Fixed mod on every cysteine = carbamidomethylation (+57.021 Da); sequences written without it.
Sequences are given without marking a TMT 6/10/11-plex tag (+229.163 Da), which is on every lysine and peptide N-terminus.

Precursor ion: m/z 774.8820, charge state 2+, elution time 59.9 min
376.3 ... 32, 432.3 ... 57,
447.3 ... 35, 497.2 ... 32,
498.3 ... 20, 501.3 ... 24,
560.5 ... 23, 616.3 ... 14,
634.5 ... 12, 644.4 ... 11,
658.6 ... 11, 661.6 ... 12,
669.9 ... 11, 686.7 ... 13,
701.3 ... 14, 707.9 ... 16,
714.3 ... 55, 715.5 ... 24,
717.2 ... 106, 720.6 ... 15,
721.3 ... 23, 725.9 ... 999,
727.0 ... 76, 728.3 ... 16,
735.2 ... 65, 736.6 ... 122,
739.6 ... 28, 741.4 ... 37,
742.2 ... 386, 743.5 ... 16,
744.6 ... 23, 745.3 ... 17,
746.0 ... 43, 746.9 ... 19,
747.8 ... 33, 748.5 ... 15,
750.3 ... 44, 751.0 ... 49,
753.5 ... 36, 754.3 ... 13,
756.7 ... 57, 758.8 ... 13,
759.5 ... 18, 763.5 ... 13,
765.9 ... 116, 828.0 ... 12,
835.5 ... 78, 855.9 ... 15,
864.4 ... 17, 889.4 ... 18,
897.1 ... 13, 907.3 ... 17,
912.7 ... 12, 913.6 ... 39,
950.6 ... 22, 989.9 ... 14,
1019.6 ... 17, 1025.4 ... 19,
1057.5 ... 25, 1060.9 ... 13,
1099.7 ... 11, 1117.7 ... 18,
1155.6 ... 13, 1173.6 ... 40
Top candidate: SDS[Phospho]DSSTLAK
Probability: 0.70
Next best: S[Phospho]DSDSSTLAK 0.25
Same sequence; the site is what is uncertain.
Organism: Mus musculus; Neutral mass: 1547.749 Da
Marked peaks (best match): y1 (376.3), y2 (447.3), y3 (560.5), y6 (835.5), y7 (950.6), b2 (432.3), b4 (714.3), b9 (1173.6), y8-H3PO4 (1019.6), b3-H3PO4 (501.3), b4-H3PO4 (616.3), p-H3PO4++ (725.9), p-H2O++ (765.9), b4 isotope (715.5)

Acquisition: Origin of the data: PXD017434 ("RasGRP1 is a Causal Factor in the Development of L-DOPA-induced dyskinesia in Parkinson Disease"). Derived from Mus musculus. Experimental condition: material: striatum; treatment: L-DOPA; extract: phosphopeptide enrichment (Fe-NTA). For digestion, trypsin was used. The peptide ions were fragmented by CID; the mass spectrometer was Orbitrap Fusion. Low-resolution MS/MS; allow 0.5 m/z on fragment masses.